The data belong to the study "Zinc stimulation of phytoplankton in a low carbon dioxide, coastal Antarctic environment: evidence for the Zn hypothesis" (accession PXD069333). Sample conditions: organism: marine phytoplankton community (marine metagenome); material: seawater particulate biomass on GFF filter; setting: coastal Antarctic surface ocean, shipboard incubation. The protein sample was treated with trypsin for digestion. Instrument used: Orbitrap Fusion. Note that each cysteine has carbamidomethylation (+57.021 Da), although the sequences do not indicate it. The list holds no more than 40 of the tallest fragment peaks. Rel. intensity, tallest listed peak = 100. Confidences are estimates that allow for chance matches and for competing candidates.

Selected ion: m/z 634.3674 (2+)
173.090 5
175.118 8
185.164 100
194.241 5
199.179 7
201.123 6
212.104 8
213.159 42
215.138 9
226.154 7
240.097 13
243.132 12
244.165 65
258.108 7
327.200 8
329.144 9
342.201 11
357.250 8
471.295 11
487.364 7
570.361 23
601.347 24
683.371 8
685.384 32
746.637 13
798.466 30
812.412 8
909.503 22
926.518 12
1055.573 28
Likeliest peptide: VLEQLDVNLPK
Match confidence: secure, 99%
Theoretical neutral mass: 1266.7184 Da
Bonds covered: 8 of 10
Assigned peaks:
a2: 185.164
b2: 213.159
int(LE-CO): 215.138
y2-H2O: 226.154
int(EQ-H2O): 240.097
int(LE): 243.132
y2: 244.165
int(EQ): 258.108
int(VNL): 327.200
int(DVN): 329.144
b3: 342.201
y3: 357.250
y4: 471.295
y5: 570.361
y6: 685.384
y7: 798.466
y8-NH3: 909.503
y8: 926.518
y9: 1055.573